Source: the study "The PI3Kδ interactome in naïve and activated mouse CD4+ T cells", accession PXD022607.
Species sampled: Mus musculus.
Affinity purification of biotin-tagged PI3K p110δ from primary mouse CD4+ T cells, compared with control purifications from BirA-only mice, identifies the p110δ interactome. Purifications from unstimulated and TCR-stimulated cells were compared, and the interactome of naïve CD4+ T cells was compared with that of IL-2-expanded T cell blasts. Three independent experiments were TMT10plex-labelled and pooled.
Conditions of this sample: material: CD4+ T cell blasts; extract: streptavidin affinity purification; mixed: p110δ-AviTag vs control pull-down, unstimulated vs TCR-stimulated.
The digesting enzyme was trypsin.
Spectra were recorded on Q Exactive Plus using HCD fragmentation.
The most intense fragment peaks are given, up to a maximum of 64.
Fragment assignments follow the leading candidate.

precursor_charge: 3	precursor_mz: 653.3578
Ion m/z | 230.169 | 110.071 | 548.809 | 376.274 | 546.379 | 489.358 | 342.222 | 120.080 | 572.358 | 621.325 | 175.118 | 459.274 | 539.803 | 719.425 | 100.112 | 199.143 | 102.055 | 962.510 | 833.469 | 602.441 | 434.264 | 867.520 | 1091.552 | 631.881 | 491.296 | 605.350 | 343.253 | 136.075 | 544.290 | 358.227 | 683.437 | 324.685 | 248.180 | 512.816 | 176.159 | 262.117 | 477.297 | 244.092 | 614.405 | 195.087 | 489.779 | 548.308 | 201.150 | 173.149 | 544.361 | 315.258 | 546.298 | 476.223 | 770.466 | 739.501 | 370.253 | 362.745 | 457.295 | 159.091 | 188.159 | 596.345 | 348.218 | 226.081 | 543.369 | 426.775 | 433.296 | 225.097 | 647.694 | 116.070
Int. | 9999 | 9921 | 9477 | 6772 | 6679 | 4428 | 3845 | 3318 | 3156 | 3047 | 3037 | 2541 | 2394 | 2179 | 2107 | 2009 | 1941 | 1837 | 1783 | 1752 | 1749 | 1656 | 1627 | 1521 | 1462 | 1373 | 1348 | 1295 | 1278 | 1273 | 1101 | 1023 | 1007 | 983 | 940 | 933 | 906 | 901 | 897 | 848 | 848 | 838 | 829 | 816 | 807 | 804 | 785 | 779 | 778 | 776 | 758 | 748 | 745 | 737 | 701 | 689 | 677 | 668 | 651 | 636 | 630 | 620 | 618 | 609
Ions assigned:
376.274: y1 +K[TMT6plex]
489.358: y2 +L
546.379: y3 +G
683.437: y4 +H
342.222: y4++
770.466: y5 +S
867.520: y6 +P
434.264: y6++
358.227: b1 +[TMT6plex]-Q
459.274: b2 +T
572.358: b3 +I
719.425: b4 +F
833.469: b5 +N
962.510: b6 +E
1091.552: b7 +E
489.779: y7-H2O++
544.361: a3
195.087: int HG
225.097: int SH
226.081: int NE-H2O
244.092: int NE
262.117: int FN
102.055: immonium E
110.071: immonium H
120.080: immonium F
230.169: whole tag
Assignment: [TMT6plex]-QTIFNEEPSHGLK[TMT6plex] (99%)
Formula: C82[13C]8H142N20[15N]2O26
Calculated mass: 1957.0675 Da
Mass error: -8.1 ppm
Intensity explained: 58%
Bonds covered: 12 of 12
Neutral mass: 1957.052 Da